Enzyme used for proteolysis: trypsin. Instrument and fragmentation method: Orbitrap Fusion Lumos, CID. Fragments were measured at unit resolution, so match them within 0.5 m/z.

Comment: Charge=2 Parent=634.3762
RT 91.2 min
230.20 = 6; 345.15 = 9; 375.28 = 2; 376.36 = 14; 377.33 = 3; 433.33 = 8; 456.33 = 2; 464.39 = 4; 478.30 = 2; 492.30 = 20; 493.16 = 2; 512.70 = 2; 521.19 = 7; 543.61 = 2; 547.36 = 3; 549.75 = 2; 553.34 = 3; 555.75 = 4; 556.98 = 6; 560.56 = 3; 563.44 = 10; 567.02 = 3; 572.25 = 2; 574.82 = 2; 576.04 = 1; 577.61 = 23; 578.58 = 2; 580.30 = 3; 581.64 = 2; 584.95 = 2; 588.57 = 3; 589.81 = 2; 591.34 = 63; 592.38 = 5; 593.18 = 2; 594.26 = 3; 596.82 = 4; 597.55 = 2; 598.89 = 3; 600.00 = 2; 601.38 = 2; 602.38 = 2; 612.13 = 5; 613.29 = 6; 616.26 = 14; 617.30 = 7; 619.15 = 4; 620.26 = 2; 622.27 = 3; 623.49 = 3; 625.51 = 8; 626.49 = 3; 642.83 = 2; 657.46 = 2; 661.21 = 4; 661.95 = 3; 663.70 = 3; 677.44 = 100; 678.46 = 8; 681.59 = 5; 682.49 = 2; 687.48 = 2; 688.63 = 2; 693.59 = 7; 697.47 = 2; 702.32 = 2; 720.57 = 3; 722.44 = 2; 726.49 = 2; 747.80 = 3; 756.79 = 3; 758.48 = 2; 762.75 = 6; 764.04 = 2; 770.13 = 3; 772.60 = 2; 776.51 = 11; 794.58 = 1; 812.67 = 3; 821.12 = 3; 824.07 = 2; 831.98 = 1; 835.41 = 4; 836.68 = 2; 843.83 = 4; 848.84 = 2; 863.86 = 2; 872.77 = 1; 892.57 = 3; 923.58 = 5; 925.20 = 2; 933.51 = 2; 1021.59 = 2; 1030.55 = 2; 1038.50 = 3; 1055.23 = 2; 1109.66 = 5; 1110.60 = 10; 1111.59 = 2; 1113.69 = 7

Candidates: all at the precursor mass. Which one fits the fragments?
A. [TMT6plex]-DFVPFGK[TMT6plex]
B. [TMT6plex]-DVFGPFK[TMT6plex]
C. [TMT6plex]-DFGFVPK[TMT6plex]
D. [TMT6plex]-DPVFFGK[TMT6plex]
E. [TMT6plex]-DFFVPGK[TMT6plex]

Chosen: A ([TMT6plex]-DFVPFGK[TMT6plex]).

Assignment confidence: 98%
Fragment annotation: 376.36 is y1; 433.33 is y2; 580.30 is y3; 677.44 is y4; 776.51 is y5; 923.58 is y6; 345.15 is b1; 492.30 is b2; 591.34 is b3; 835.41 is b5; 892.57 is b6; 563.44 is a3 or y3-NH3; 377.33 is y1 isotope; 493.16 is b2 isotope; 592.38 is b3 isotope; 678.46 is y4 isotope